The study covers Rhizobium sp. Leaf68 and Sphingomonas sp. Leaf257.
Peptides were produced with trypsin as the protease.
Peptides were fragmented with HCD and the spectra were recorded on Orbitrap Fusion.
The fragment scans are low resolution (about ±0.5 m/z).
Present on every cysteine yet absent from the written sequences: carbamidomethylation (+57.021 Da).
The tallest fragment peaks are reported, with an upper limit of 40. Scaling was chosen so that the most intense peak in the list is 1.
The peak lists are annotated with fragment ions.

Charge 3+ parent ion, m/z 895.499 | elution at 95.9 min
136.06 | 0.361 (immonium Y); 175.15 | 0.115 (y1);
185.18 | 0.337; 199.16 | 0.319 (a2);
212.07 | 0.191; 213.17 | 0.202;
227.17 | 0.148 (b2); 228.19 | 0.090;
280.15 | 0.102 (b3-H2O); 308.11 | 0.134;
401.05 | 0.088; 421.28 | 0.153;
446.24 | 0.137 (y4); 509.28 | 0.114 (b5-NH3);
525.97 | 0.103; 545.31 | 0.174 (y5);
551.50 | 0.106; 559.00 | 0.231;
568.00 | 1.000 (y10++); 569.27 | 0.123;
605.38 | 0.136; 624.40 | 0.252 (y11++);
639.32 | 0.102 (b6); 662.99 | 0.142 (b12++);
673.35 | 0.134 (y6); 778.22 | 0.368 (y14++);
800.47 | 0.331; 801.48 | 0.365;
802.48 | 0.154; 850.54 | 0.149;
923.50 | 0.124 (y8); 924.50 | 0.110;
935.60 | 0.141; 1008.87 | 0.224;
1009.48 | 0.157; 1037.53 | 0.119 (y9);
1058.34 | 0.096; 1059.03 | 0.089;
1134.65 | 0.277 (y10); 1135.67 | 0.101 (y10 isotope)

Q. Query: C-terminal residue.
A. Residue: arginine (R).

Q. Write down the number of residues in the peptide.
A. 24 residues.

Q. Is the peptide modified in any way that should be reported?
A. No modifications to list.

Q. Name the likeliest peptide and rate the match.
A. IIANNLFDKTPPIIPNSYQVALSR [99%]

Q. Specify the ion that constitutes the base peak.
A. m/z 568.00 is due to y10++, that is, the last 10 residues (PNSYQVALSR), charge 2+.

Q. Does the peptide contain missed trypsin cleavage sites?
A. After K9; 1 in total.